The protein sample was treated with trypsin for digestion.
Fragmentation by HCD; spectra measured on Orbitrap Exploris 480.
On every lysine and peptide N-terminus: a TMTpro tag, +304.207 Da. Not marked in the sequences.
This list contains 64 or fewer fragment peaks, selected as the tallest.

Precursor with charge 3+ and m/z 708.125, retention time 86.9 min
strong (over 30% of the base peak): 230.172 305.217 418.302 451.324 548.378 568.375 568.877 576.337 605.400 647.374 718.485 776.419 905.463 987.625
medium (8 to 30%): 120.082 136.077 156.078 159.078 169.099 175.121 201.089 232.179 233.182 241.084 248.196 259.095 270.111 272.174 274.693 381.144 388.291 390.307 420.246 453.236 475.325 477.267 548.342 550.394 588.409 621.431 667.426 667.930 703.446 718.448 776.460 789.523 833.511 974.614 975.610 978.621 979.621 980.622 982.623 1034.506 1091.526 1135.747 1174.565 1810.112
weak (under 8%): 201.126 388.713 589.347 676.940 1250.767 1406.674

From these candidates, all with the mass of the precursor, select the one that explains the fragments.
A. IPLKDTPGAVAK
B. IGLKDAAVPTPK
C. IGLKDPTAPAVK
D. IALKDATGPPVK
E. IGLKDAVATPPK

C

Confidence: confident, 99%
Peak assignments: intact tag at 305.217; a1 at 390.307; b1 at 418.302; y1 at 451.324; b2 at 475.325; y2 at 550.394; b5 2+ at 568.375; b5 2+ M+1 at 568.877; b3 at 588.409; y3 at 621.431; b7 2+ at 667.426; b7 2+ M+1 at 667.930; internal-GLKD at 718.448; y4 at 718.485; y5 at 789.523; y7 at 987.625; b5 at 1135.747